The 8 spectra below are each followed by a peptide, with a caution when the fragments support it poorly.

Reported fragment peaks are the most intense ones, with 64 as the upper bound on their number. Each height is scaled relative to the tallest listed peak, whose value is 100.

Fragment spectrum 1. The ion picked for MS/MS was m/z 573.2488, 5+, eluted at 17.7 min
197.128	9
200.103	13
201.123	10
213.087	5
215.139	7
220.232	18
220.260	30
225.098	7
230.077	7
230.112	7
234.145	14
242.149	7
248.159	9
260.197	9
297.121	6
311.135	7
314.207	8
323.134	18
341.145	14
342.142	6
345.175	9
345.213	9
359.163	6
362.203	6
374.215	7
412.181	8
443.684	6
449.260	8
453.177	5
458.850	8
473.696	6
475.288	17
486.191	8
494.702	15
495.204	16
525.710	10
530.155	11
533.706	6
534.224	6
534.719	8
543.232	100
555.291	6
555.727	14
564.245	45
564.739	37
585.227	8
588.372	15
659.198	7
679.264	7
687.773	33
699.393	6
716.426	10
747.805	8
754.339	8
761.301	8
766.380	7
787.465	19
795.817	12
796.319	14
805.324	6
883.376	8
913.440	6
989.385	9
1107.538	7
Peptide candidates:
* STHSHQSDHQNDFSLQQEDNNYTK at M+2 | uncertain, 45%
* STHSHQSDHQNDFSLQ(+0.98)QEDNNYTK at M+1 | outside chance, 5%
Deamidation and a 13C precursor both add about 1 Da.
Neutral mass: 2861.208 Da (M+2 peak)
Fragment ions (first sequence):
197.128	9	?
200.103	13	?
201.123	10	?
213.087	5	?
215.139	7	?
220.232	18	?
220.260	30	?
225.098	7	?
230.077	7	?
230.112	7	?
234.145	14	?
242.149	7	?
248.159	9	y2
260.197	9	?
297.121	6	?
311.135	7	?
314.207	8	?
323.134	18	?
341.145	14	?
342.142	6	?
345.175	9	?
345.213	9	?
359.163	6	?
362.203	6	?
374.215	7	?
412.181	8	?
443.684	6	?
449.260	8	?
453.177	5	?
458.850	8	b12+++
473.696	6	?
475.288	17	?
486.191	8	?
494.702	15	?
495.204	16	?
525.710	10	?
530.155	11	?
533.706	6	?
534.224	6	?
534.719	8	?
543.232	100	?
555.291	6	?
555.727	14	?
564.245	45	?
564.739	37	?
585.227	8	?
588.372	15	?
659.198	7	?
679.264	7	b12-NH3++
687.773	33	b12++
699.393	6	?
716.426	10	?
747.805	8	?
754.339	8	y6
761.301	8	b13++
766.380	7	?
787.465	19	?
795.817	12	b14-H2O++
796.319	14	b14-H2O++ isotope
805.324	6	?
883.376	8	y7
913.440	6	?
989.385	9	?
1107.538	7	?

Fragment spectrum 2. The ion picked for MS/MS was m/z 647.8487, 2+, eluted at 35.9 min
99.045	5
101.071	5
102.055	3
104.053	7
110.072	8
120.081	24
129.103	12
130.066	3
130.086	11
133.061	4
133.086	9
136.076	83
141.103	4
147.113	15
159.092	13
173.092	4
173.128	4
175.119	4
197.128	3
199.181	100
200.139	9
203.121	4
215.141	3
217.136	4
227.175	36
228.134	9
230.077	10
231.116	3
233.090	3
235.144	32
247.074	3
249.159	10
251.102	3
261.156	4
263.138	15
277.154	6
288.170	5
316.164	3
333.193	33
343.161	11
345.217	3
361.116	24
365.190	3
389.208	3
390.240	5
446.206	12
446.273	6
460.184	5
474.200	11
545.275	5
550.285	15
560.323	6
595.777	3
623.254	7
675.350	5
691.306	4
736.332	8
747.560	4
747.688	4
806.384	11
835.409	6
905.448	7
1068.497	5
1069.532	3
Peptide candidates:
* IIYVMDNIWK | secure, 99%
Mass error: +2.9 ppm; Neutral mass: 1293.683 Da; Specificity: one end was not made by the enzyme
Fragment ions:
99.045	5	?
101.071	5	?
102.055	3	?
104.053	7	imm(M)
110.072	8	?
120.081	24	?
129.103	12	y1-H2O
130.066	3	?
130.086	11	y1-NH3
133.061	4	?
133.086	9	?
136.076	83	imm(Y)
141.103	4	?
147.113	15	y1
159.092	13	imm(W)
173.092	4	?
173.128	4	?
175.119	4	?
197.128	3	?
199.181	100	a2
200.139	9	int NI-CO
203.121	4	int VM-CO
215.141	3	?
217.136	4	?
227.175	36	b2
228.134	9	int NI
230.077	10	int DN
231.116	3	int VM
233.090	3	?
235.144	32	int YV-CO
247.074	3	int MD
249.159	10	int IY-CO
251.102	3	?
261.156	4	?
263.138	15	int YV
277.154	6	int IY
288.170	5	?
316.164	3	y2-NH3
333.193	33	y2
343.161	11	int DNI
345.217	3	?
361.116	24	int MDN
365.190	3	?
389.208	3	?
390.240	5	b3
446.206	12	?
446.273	6	y3
460.184	5	int VMDN
474.200	11	int MDNI
545.275	5	?
550.285	15	?
560.323	6	y4
595.777	3	?
623.254	7	?
675.350	5	y5
691.306	4	?
736.332	8	?
747.560	4	?
747.688	4	?
806.384	11	y6
835.409	6	?
905.448	7	y7
1068.497	5	y8
1069.532	3	?

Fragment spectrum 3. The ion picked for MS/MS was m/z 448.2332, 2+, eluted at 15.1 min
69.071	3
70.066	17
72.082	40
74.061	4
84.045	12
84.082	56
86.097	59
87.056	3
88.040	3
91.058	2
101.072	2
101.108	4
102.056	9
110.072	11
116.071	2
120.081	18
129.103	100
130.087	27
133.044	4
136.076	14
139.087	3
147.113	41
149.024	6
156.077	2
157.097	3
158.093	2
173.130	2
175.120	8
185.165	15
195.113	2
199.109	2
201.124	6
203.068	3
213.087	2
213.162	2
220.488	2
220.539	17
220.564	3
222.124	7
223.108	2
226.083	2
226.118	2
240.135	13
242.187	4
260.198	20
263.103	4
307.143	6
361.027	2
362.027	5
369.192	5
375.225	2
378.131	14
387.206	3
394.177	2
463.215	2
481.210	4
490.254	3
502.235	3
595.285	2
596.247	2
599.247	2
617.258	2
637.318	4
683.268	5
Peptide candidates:
* EKFDDIK at M+1 | secure, 99%
Neutral mass: 894.452 Da (M+1 peak)
Fragment ions:
69.071	3	?
70.066	17	?
72.082	40	?
74.061	4	?
84.045	12	imm(E-H2O)
84.082	56	imm(K-NH3)
86.097	59	imm(L/I)
87.056	3	?
88.040	3	imm(D)
91.058	2	?
101.072	2	?
101.108	4	imm(K)
102.056	9	a1
110.072	11	?
116.071	2	?
120.081	18	imm(F)
129.103	100	y1-H2O
130.087	27	y1-NH3
133.044	4	?
136.076	14	?
139.087	3	?
147.113	41	y1
149.024	6	?
156.077	2	?
157.097	3	?
158.093	2	?
173.130	2	?
175.120	8	?
185.165	15	?
195.113	2	?
199.109	2	?
201.124	6	?
203.068	3	?
213.087	2	?
213.162	2	?
220.488	2	?
220.539	17	?
220.564	3	?
222.124	7	?
223.108	2	?
226.083	2	?
226.118	2	?
240.135	13	b2-H2O
242.187	4	y2-H2O
260.198	20	y2
263.103	4	?
307.143	6	?
361.027	2	?
362.027	5	?
369.192	5	?
375.225	2	y3
378.131	14	int FDD
387.206	3	b3-H2O
394.177	2	?
463.215	2	?
481.210	4	?
490.254	3	y4
502.235	3	b4-H2O
595.285	2	?
596.247	2	?
599.247	2	?
617.258	2	b5-H2O
637.318	4	y5
683.268	5	?

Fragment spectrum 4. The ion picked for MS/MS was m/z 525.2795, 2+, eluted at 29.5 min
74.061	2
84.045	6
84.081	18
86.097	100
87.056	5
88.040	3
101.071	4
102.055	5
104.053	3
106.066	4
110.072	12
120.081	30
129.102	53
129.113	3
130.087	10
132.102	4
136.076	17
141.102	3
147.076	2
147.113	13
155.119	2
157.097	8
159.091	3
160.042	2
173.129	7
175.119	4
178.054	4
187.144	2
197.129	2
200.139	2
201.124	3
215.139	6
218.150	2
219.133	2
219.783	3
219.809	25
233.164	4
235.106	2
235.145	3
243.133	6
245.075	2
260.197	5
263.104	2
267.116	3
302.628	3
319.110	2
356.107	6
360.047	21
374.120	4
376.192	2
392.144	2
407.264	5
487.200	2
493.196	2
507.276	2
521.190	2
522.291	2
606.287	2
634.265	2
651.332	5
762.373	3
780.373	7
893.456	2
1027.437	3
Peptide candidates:
* GVIEEDFLK | secure, 98%
Mass error: +0.4 ppm; Neutral mass: 1048.544 Da; Specificity: one end was not made by the enzyme
Fragment ions:
74.061	2	?
84.045	6	imm(E-H2O)
84.081	18	imm(K-NH3)
86.097	100	imm(L/I)
87.056	5	?
88.040	3	imm(D)
101.071	4	?
102.055	5	imm(E)
104.053	3	?
106.066	4	?
110.072	12	?
120.081	30	imm(F)
129.102	53	a2
129.113	3	?
130.087	10	y1-NH3
132.102	4	?
136.076	17	?
141.102	3	?
147.076	2	?
147.113	13	y1
155.119	2	?
157.097	8	b2
159.091	3	?
160.042	2	?
173.129	7	?
175.119	4	?
178.054	4	?
187.144	2	?
197.129	2	?
200.139	2	?
201.124	3	?
215.139	6	int IE-CO
218.150	2	?
219.133	2	?
219.783	3	?
219.809	25	?
233.164	4	?
235.106	2	int DF-CO
235.145	3	?
243.133	6	int IE
245.075	2	int ED
260.197	5	y2
263.104	2	int DF
267.116	3	?
302.628	3	?
319.110	2	?
356.107	6	int EED-H2O
360.047	21	?
374.120	4	int EED
376.192	2	?
392.144	2	int EDF
407.264	5	y3
487.200	2	int IEED
493.196	2	?
507.276	2	?
521.190	2	int EEDF
522.291	2	y4
606.287	2	?
634.265	2	?
651.332	5	y5
762.373	3	?
780.373	7	y6
893.456	2	y7
1027.437	3	?

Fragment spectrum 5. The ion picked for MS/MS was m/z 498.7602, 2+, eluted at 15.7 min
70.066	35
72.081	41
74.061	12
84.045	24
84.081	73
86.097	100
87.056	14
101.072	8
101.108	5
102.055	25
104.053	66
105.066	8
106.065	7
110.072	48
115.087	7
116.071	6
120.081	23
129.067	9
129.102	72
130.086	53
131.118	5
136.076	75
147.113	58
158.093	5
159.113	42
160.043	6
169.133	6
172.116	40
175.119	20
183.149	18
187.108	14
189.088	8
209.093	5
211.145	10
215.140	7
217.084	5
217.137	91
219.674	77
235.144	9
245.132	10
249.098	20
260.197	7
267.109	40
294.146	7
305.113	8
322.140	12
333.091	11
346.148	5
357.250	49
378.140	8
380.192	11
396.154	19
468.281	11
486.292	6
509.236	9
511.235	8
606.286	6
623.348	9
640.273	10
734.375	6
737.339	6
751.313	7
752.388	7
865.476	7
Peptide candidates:
* MLEHEPIK | secure, 99%
Mass error: -5.2 ppm; Neutral mass: 995.506 Da; Specificity: one end was not made by the enzyme
Fragment ions:
70.066	35	imm(P)
72.081	41	?
74.061	12	?
84.045	24	imm(E-H2O)
84.081	73	imm(K-NH3)
86.097	100	imm(L/I)
87.056	14	?
101.072	8	?
101.108	5	imm(K)
102.055	25	imm(E)
104.053	66	imm(M)
105.066	8	?
106.065	7	?
110.072	48	imm(H)
115.087	7	?
116.071	6	?
120.081	23	?
129.067	9	?
129.102	72	y1-H2O
130.086	53	y1-NH3
131.118	5	?
136.076	75	?
147.113	58	y1
158.093	5	?
159.113	42	?
160.043	6	?
169.133	6	?
172.116	40	?
175.119	20	?
183.149	18	int PI-CO
187.108	14	?
189.088	8	?
209.093	5	?
211.145	10	int PI
215.140	7	?
217.084	5	?
217.137	91	a2
219.674	77	?
235.144	9	?
245.132	10	b2
249.098	20	int EH-H2O
260.197	7	y2
267.109	40	int EH
294.146	7	?
305.113	8	?
322.140	12	?
333.091	11	?
346.148	5	?
357.250	49	y3
378.140	8	int EHE-H2O
380.192	11	int LEH
396.154	19	int EHE
468.281	11	y4-H2O
486.292	6	y4
509.236	9	int LEHE
511.235	8	b4
606.286	6	?
623.348	9	y5
640.273	10	b5
734.375	6	y6-H2O
737.339	6	b6
751.313	7	?
752.388	7	y6
865.476	7	y7

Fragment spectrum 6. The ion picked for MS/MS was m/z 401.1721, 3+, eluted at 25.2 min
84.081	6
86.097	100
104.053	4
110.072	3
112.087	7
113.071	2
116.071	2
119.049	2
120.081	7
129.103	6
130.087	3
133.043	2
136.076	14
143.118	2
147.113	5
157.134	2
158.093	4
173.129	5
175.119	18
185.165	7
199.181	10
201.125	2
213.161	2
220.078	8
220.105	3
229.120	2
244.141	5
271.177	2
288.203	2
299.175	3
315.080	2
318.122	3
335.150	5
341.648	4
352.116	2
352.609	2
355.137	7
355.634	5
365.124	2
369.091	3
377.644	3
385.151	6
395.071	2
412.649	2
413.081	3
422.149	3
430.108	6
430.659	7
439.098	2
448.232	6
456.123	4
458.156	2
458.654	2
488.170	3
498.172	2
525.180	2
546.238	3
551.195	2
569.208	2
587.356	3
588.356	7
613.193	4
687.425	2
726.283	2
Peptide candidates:
* LIDAGMDIC(+57.02)R and a calcium ion in place of two protons (+37.947 Da), position not fixed by the fragments | probable, 90%
Neutral mass: 1200.494 Da
Fragment ions:
84.081	6	?
86.097	100	imm(L/I)
104.053	4	imm(M)
110.072	3	?
112.087	7	imm(R-NH3)
113.071	2	?
116.071	2	?
119.049	2	?
120.081	7	?
129.103	6	?
130.087	3	?
133.043	2	imm(C(cam))
136.076	14	?
143.118	2	?
147.113	5	?
157.134	2	?
158.093	4	y1-NH3
173.129	5	?
175.119	18	y1
185.165	7	?
199.181	10	a2
201.125	2	int ID-CO
213.161	2	?
220.078	8	?
220.105	3	?
229.120	2	int ID
244.141	5	?
271.177	2	?
288.203	2	?
299.175	3	?
315.080	2	?
318.122	3	y2-NH3
335.150	5	y2
341.648	4	?
352.116	2	?
352.609	2	?
355.137	7	?
355.634	5	?
365.124	2	?
369.091	3	?
377.644	3	?
385.151	6	?
395.071	2	?
412.649	2	?
413.081	3	int AGMD(+37.95)
422.149	3	?
430.108	6	?
430.659	7	y7++
439.098	2	?
448.232	6	y3
456.123	4	?
458.156	2	?
458.654	2	?
488.170	3	y8++
498.172	2	?
525.180	2	?
546.238	3	?
551.195	2	?
569.208	2	?
587.356	3	?
588.356	7	?
613.193	4	?
687.425	2	?
726.283	2	?

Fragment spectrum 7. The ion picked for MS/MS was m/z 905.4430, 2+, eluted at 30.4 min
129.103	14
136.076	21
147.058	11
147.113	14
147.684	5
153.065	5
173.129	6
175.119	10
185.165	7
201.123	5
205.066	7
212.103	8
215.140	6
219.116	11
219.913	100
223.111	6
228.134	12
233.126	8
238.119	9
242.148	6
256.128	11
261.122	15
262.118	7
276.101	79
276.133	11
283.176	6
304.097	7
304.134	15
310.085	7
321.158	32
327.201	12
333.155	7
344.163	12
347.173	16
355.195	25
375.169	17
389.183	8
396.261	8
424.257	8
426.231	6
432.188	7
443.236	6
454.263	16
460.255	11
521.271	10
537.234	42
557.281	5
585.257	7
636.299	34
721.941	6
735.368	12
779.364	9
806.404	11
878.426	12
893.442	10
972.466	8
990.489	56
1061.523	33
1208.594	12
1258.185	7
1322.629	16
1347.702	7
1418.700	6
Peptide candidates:
* AGM(+15.99)VLNFAPSAVVSEC(+71.04)K | probable, 90%
Mass error: -4.8 ppm; Neutral mass: 1808.871 Da
Fragment ions:
129.103	14	y1-H2O
136.076	21	?
147.058	11	?
147.113	14	y1
147.684	5	?
153.065	5	?
173.129	6	?
175.119	10	?
185.165	7	?
201.123	5	?
205.066	7	int GM(+15.99)
212.103	8	b3-CH4SO
215.140	6	?
219.116	11	?
219.913	100	?
223.111	6	?
228.134	12	int LN
233.126	8	?
238.119	9	int APS-H2O
242.148	6	?
256.128	11	int APS
261.122	15	?
262.118	7	int NF
276.101	79	b3
276.133	11	?
283.176	6	?
304.097	7	int EC(+71.04)
304.134	15	y2-NH3
310.085	7	?
321.158	32	y2
327.201	12	int VLN
333.155	7	int NFA
344.163	12	?
347.173	16	a4
355.195	25	int PSAV
375.169	17	b4
389.183	8	?
396.261	8	?
424.257	8	b5-CH4SO
426.231	6	?
432.188	7	y3-H2O
443.236	6	?
454.263	16	int PSAVV
460.255	11	?
521.271	10	?
537.234	42	y4
557.281	5	?
585.257	7	?
636.299	34	y5
721.941	6	?
735.368	12	y6
779.364	9	?
806.404	11	y7
878.426	12	?
893.442	10	y8
972.466	8	y9-H2O
990.489	56	y9
1061.523	33	y10
1208.594	12	y11
1258.185	7	?
1322.629	16	y12
1347.702	7	?
1418.700	6	y13-NH3

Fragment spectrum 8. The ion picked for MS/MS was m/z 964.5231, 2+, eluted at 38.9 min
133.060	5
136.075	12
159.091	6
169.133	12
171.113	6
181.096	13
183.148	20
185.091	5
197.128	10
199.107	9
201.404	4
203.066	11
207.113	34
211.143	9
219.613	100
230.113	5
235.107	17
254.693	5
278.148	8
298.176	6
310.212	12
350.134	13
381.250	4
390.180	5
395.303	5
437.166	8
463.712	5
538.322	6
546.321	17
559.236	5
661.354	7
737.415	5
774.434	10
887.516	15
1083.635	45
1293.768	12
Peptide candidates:
* SFDSPTPIPVLLDAQSLK | secure, 99%
Mass error: +0.7 ppm; Neutral mass: 1927.032 Da; Specificity: one end was not made by the enzyme
Fragment ions:
133.060	5	?
136.075	12	?
159.091	6	?
169.133	12	?
171.113	6	?
181.096	13	?
183.148	20	?
185.091	5	?
197.128	10	?
199.107	9	?
201.404	4	?
203.066	11	?
207.113	34	a2
211.143	9	?
219.613	100	?
230.113	5	?
235.107	17	b2
254.693	5	?
278.148	8	?
298.176	6	?
310.212	12	int IPV
350.134	13	b3
381.250	4	?
390.180	5	?
395.303	5	?
437.166	8	b4
463.712	5	?
538.322	6	int PVLLD
546.321	17	y5
559.236	5	?
661.354	7	y6
737.415	5	?
774.434	10	y7
887.516	15	y8
1083.635	45	y10
1293.768	12	y12

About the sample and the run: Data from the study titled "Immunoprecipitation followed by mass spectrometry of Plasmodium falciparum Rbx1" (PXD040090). Sample origin: Plasmodium falciparum 3D7. Parasite lysates (NP-40) immunoprecipitated with Myc-Trap beads; eluates stacked on SDS-PAGE, in-gel trypsin digestion; LC-MS/MS on Q Exactive HF with HCD fragmentation. Recorded for this sample: genotype: episomal PfRbx1-myc expression; treatment: Myc-Trap immunoprecipitation; extract: anti-Myc immunoprecipitate eluate. Digested with trypsin. Data were collected with HCD fragmentation on Q Exactive HF.